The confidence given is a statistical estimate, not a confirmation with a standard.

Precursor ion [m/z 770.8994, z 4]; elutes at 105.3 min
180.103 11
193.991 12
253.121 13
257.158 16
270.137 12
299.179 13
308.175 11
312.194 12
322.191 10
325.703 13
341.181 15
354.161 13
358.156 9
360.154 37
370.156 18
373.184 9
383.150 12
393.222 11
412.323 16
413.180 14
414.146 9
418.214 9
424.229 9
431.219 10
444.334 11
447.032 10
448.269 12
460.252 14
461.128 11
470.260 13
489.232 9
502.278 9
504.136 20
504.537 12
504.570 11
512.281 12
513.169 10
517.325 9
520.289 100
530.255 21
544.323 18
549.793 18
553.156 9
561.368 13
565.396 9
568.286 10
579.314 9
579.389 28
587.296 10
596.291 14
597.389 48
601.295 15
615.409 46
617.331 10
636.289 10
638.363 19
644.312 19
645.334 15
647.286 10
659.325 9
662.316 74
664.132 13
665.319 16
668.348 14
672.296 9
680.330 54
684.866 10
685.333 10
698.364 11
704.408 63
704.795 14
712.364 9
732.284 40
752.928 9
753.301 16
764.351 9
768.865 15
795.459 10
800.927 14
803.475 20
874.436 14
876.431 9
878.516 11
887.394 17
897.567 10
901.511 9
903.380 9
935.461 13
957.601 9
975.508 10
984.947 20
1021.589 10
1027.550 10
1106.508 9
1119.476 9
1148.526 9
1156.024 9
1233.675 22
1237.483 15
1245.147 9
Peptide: GIGIGNADISEMQTISFIPDFAVAIPTFR
Probability: 0.90
Alternative assignments: none found
Modifications: none | Monoisotopic mass: 3079.5689 Da | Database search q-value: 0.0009 | Measured neutral mass: 3079.568 Da | Order taken from the database: G1-N6, A7-E11, M12-I18, P19-D20, F21-A22, A24-I25, P26-T27, F28-R29
Interpreted peaks: 312.194 -> internal IPT, 322.191 -> y_2+, 360.154 -> internal PDF, 502.278 -> y_4-H2O+, 512.281 -> b_6+, 520.289 -> y_4+, 617.331 -> y_11++, 680.330 -> b_8-H2O+, 704.408 -> y_6+, 803.475 -> y_7+, 1021.589 -> y_9+, 1027.550 -> y_18++, 1233.675 -> y_11+

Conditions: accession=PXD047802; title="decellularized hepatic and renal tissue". The sample was obtained from Mus musculus. enzyme=trypsin. Analysis was carried out on impact II.